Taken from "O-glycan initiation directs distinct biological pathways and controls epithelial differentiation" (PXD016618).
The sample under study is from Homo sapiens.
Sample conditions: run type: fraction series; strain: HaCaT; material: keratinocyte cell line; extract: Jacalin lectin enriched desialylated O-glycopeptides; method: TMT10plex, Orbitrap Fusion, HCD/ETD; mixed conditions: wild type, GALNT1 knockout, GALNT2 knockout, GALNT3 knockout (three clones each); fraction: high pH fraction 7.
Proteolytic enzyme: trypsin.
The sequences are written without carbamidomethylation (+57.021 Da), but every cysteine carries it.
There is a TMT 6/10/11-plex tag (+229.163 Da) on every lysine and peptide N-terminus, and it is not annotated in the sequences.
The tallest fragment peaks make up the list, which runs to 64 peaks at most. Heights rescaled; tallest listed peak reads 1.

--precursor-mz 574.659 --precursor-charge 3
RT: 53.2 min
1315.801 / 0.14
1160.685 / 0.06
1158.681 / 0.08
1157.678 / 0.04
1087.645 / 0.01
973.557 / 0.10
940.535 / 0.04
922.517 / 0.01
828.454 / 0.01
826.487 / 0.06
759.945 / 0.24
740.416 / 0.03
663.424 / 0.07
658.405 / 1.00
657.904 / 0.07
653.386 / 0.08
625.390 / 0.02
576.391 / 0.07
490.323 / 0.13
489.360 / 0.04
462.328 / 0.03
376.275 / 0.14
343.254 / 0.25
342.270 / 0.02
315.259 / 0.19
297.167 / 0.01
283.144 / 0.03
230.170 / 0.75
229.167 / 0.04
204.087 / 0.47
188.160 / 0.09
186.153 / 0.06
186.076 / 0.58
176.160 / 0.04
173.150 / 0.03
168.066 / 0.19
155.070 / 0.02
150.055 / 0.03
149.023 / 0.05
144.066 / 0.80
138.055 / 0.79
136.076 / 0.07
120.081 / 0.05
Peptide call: IFYSSIK with O-linked sugar of composition HexNAc2 (+406.159 Da) (unlocalised) (prob. 90%)
Precursor neutral mass: 1720.955 Da
Peak labels: imm F 120.081; imm Y 136.076; ox HexNAc fragment 138.055; ox HexNAc fragment 144.066; ox HexNAc-2H2O 168.066; ox HexNAc-H2O 186.076; ox HexNAc 204.087; cleaved tag 230.170; a1 315.259; b1 343.254; y1 376.275; a2 462.328; y2 489.360; b2 490.323; y3 576.391; a3 625.390; b3 653.386; Y0++ 658.405; y4 663.424; b4 740.416; Y1++ 759.945; y5 826.487; b6-H2O 922.517; b6 940.535; y6 973.557; Y0 1315.801